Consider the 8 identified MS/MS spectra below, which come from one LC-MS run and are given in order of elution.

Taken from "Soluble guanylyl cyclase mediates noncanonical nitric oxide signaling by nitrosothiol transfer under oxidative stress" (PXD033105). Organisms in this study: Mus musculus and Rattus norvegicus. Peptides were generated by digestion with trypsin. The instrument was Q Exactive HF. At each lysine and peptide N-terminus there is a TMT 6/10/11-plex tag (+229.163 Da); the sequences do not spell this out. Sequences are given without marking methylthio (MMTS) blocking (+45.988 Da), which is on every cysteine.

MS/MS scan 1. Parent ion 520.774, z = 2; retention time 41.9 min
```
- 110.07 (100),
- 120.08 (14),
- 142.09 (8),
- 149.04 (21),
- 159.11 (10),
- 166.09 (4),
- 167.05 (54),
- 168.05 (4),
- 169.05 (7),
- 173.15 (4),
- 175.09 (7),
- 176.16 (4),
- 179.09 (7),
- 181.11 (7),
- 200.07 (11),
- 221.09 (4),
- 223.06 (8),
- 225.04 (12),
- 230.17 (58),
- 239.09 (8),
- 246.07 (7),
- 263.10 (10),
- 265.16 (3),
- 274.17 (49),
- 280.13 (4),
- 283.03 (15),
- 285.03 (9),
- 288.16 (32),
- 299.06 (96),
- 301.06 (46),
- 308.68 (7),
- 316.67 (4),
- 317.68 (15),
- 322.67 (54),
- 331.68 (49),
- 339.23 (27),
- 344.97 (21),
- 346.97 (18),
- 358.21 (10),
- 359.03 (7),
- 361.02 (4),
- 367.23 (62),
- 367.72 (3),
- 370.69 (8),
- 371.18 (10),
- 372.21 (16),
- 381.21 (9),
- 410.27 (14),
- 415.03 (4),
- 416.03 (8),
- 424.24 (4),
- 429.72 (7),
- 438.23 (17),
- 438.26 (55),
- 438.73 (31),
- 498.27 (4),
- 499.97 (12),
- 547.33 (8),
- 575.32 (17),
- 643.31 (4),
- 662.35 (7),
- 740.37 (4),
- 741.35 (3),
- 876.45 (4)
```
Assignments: 166.09 = y1, 280.13 = y2, 367.23 = b1, 438.26 = b2, 575.32 = b3, 662.35 = b4, 331.68 = b4^2, 381.21 = b5^2, 438.23 = b6^2, 263.10 = y2-NH3, 322.67 = b4-H2O^2, 372.21 = b5-H2O^2, 429.72 = b6-NH3^2, 339.23 = a1, 410.27 = a2, 547.33 = a3, 110.07 = imm H, 120.08 = imm F, 230.17 = tag ion
Top candidate: HAHSVNF (confidence 98%)
PTMs: only the fixed ones

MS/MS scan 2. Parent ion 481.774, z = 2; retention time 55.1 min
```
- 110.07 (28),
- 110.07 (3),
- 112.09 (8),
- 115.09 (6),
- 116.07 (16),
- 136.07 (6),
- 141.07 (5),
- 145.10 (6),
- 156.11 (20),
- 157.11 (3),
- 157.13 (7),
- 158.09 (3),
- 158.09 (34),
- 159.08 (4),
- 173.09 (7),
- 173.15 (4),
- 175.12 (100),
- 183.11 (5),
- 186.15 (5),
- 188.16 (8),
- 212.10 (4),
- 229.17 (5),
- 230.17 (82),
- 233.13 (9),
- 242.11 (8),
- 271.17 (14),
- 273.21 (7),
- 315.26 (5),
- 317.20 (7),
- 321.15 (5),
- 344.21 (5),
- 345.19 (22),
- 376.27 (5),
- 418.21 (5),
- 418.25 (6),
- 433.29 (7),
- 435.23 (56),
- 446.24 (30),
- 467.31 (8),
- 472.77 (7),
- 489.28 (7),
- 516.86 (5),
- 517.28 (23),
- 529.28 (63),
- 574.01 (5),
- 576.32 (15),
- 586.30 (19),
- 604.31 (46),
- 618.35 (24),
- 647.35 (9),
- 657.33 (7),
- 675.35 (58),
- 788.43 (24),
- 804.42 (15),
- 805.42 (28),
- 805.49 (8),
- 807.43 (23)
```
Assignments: 175.12 = y1, 618.35 = y6, 345.19 = b1, 446.24 = b2, 517.28 = b3, 604.31 = b4, 675.35 = b5, 788.43 = b6, 157.11 = y1-H2O, 158.09 = y1-NH3, 271.17 = y2-NH3, 586.30 = b4-H2O, 657.33 = b5-H2O, 317.20 = a1, 489.28 = a3, 576.32 = a4, 647.35 = a5, 472.77 = p-H2O^2, 141.07 = internal AS-H2O, 145.10 = internal TA-CO, 159.08 = internal AS, 173.09 = internal TA, 112.09 = imm R-NH3, 230.17 = tag ion
Top candidate: DTASALR (confidence 95%)
PTMs: only the fixed ones

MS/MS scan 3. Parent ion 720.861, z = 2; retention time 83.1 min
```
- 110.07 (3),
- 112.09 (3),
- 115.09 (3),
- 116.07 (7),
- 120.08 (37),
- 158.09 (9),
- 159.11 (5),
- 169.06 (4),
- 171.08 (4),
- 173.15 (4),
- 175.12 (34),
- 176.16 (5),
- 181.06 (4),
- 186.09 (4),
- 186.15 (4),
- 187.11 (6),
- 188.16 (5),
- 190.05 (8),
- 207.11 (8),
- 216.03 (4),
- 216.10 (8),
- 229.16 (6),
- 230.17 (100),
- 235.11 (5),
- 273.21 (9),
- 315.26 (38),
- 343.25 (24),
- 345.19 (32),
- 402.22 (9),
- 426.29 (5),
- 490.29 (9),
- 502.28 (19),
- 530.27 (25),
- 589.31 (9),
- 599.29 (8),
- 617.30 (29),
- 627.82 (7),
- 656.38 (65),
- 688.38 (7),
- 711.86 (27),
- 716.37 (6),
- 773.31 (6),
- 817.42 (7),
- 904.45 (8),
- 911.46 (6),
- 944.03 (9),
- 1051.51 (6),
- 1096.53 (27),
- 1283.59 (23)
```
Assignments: 175.12 = y1, 911.46 = y8, 1096.53 = y10, 345.19 = b1, 402.22 = b2, 530.27 = b3, 617.30 = b4, 716.37 = b5, 817.42 = b6, 904.45 = b7, 1051.51 = b8, 158.09 = y1-NH3, 599.29 = b4-H2O, 502.28 = a3, 589.31 = a4, 688.38 = a5, 711.86 = p-H2O^2, 159.11 = internal SV-CO, 186.09 = internal GQ, 187.11 = internal SV, 207.11 = internal SF-CO, 216.10 = internal QS, 235.11 = internal SF, 112.09 = imm R-NH3, 120.08 = imm F, 230.17 = tag ion
Top candidate: DGQSVTSFSQR (confidence 99%)
PTMs: only the fixed ones

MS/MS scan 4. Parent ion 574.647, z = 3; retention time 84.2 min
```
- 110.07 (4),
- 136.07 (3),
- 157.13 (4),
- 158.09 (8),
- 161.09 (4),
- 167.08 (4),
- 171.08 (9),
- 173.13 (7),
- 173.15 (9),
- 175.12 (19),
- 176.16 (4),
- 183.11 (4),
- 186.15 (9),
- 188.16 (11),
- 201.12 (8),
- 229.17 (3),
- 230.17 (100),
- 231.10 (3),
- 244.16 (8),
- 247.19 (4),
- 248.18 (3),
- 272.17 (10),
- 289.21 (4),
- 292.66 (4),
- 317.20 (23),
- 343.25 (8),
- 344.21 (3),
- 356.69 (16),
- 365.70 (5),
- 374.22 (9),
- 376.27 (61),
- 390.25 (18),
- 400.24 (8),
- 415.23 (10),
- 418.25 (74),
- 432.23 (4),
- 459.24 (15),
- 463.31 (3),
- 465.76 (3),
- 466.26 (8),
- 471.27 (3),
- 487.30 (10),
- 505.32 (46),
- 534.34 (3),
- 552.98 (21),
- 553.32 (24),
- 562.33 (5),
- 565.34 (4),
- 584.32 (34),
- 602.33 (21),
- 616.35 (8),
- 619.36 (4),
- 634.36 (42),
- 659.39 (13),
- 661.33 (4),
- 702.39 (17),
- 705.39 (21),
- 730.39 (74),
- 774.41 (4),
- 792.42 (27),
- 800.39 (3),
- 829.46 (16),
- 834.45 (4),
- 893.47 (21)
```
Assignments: 376.27 = y1, 505.32 = y2, 634.36 = y3, 705.39 = y4, 792.42 = y5, 893.47 = y6, 317.20 = b1, 418.25 = b2, 602.33 = b4, 730.39 = b5, 829.46 = b6, 244.16 = y2-H2O^2, 616.35 = y3-H2O, 774.41 = y5-H2O, 400.24 = b2-H2O, 584.32 = b4-H2O, 289.21 = a1, 390.25 = a2, 487.30 = a3, 702.39 = a5, 173.13 = internal VT-CO, 183.11 = internal VT-H2O, 201.12 = internal VT, 230.17 = tag ion
Top candidate: STPSQVTSAEEK (confidence 99%)
PTMs: only the fixed ones

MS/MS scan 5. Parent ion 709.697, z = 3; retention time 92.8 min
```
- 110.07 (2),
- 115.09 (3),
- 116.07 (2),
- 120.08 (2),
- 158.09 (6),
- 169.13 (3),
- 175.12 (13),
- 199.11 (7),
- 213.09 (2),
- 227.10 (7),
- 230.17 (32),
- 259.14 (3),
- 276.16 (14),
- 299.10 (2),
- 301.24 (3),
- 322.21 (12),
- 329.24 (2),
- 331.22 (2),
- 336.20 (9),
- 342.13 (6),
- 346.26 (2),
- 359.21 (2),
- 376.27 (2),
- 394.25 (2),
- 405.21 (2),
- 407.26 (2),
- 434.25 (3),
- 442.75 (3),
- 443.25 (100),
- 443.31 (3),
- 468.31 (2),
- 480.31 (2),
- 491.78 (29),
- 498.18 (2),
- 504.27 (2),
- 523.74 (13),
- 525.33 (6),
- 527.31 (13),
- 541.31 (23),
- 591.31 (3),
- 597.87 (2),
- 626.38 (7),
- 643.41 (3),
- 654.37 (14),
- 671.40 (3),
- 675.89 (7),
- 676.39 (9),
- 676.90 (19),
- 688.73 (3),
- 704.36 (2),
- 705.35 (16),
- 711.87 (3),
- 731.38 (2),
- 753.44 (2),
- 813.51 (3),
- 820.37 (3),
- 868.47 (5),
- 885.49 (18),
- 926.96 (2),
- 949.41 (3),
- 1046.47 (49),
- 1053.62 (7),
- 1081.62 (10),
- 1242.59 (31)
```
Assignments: 175.12 = y1, 276.16 = y2, 405.21 = y3, 504.27 = y4, 591.31 = y5, 705.35 = y6, 820.37 = y7, 949.41 = y8, 1046.47 = y9, 523.74 = y9^2, 1242.59 = y11, 329.24 = b1, 671.40 = b4, 336.20 = b4^2, 885.49 = b6, 443.25 = b6^2, 491.78 = b7^2, 1081.62 = b8, 541.31 = b8^2, 711.87 = b11^2, 158.09 = y1-NH3, 259.14 = y2-NH3, 468.31 = b2-NH3, 525.33 = b3-NH3, 654.37 = b4-NH3, 753.44 = b5-NH3, 868.47 = b6-NH3, 434.25 = b6-H2O^2, 301.24 = a1, 643.41 = a4, 1053.62 = a8, 199.11 = internal PE-CO, 213.09 = internal DP, 227.10 = internal PE, 342.13 = internal PED, 230.17 = tag ion
Top candidate: VRGEVDPVPEDNSVETR (confidence 99%)
PTMs: only the fixed ones

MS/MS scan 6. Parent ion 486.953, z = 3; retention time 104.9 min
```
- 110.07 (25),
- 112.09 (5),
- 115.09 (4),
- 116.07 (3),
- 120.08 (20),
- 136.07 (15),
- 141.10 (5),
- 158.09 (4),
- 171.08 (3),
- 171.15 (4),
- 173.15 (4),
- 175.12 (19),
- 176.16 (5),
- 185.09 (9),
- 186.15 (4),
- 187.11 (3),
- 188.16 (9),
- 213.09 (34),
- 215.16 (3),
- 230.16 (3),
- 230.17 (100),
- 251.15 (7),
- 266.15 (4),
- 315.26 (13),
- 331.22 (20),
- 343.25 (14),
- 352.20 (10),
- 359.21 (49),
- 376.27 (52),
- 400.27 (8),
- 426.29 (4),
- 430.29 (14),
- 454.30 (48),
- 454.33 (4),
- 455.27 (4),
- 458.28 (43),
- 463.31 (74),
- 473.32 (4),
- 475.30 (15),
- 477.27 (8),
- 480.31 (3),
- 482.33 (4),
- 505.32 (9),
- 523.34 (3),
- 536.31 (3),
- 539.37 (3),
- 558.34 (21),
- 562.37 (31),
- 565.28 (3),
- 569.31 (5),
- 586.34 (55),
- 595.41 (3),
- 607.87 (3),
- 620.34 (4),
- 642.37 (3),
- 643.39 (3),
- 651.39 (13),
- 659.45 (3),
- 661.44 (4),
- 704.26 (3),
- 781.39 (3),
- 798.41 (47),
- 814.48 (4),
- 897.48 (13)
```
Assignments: 376.27 = y1, 463.31 = y2, 562.37 = y3, 661.44 = y4, 359.21 = b1, 458.28 = b2, 586.34 = b3, 798.41 = b5, 897.48 = b6, 569.31 = b3-NH3, 781.39 = b5-NH3, 331.22 = a1, 430.29 = a2, 558.34 = a3, 185.09 = internal PD-CO, 187.11 = internal VS, 213.09 = internal PD, 230.17 = tag ion
Top candidate: EVQPDVVSK (confidence 99%)
PTMs: only the fixed ones

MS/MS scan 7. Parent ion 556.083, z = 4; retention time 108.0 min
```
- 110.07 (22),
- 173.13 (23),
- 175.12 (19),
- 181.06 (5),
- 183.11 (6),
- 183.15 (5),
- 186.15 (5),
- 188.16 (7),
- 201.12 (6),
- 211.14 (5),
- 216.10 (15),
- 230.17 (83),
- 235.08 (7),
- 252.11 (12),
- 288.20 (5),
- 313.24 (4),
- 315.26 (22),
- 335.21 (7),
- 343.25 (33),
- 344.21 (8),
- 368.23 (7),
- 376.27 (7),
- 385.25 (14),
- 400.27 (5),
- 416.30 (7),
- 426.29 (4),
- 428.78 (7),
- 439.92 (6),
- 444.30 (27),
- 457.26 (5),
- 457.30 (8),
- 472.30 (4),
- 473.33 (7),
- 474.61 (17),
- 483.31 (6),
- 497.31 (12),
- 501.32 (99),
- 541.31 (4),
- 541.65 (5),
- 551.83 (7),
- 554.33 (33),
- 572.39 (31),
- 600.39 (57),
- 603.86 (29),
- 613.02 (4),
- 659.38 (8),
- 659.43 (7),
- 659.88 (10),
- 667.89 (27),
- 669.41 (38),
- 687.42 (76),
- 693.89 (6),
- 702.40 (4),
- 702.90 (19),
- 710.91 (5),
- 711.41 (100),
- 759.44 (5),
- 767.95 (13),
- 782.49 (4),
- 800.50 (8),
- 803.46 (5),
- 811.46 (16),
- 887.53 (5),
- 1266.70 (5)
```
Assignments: 175.12 = y1, 288.20 = y2, 385.25 = y3, 428.78 = y5^2, 497.31 = y6^2, 554.33 = y7^2, 603.86 = y8^2, 667.89 = y9^2, 711.41 = y10^2, 474.61 = y10^3, 767.95 = y11^2, 811.46 = y12^2, 541.31 = y12^3, 343.25 = b1, 444.30 = b2, 501.32 = b3, 600.39 = b4, 687.42 = b5, 800.50 = b6, 887.53 = b7, 613.02 = b13^3, 368.23 = y3-NH3, 659.38 = y9-NH3^2, 702.40 = y10-H2O^2, 702.90 = y10-NH3^2, 759.44 = y11-NH3^2, 426.29 = b2-H2O, 483.31 = b3-H2O, 669.41 = b5-H2O, 782.49 = b6-H2O, 315.26 = a1, 416.30 = a2, 473.33 = a3, 572.39 = a4, 659.43 = a5, 551.83 = p-NH3^4, 173.13 = internal SI-CO, 183.11 = internal SI-H2O, 183.15 = internal PL-CO, 201.12 = internal SI, 211.14 = internal PL, 216.10 = internal SQ, 252.11 = internal NH, 472.30 = internal NK, 110.07 = imm H, 230.17 = tag ion, 541.65 = y12^3 13C, 659.88 = y9-NH3^2 13C
Top candidate: LTGVSISQVNHNKPLR (confidence 99%)
PTMs: only the fixed ones

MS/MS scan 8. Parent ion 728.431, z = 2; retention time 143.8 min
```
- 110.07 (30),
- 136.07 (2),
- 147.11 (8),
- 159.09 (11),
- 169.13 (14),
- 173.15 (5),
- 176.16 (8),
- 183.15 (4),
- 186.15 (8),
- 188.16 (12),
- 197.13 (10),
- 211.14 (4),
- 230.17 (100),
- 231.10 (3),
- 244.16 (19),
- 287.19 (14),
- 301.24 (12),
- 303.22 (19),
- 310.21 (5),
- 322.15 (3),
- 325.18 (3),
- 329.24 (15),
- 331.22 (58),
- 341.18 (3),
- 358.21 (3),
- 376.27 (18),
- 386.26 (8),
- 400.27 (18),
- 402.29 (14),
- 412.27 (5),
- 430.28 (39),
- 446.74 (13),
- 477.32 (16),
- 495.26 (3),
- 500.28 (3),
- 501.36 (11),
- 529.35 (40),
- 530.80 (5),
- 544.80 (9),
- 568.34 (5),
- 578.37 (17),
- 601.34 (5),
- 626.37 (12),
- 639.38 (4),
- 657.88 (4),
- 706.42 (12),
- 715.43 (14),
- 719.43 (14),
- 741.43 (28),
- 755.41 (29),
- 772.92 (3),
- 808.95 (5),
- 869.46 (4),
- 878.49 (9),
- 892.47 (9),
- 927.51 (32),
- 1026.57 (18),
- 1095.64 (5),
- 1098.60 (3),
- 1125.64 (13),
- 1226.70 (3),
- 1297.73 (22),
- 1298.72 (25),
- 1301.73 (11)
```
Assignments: 376.27 = y1, 477.32 = y2, 578.37 = y3, 741.43 = y4, 927.51 = y5, 1026.57 = y6, 1125.64 = y7, 331.22 = b1, 430.28 = b2, 529.35 = b3, 715.43 = b4, 878.49 = b5, 412.27 = b2-H2O, 303.22 = a1, 402.29 = a2, 501.36 = a3, 719.43 = p-H2O^2, 136.07 = imm Y, 159.09 = imm W, 230.17 = tag ion
Top candidate: TVVWYTTK (confidence 99%)
PTMs: only the fixed ones